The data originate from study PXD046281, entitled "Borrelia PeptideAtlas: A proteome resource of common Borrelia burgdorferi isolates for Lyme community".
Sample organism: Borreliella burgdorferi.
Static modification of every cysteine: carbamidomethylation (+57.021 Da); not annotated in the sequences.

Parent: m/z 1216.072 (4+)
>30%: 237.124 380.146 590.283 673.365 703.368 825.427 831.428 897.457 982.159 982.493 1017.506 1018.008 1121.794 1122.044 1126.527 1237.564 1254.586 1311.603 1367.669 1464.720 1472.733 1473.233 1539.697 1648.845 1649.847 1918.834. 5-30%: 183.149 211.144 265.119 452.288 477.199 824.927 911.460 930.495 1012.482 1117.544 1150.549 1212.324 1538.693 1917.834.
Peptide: none found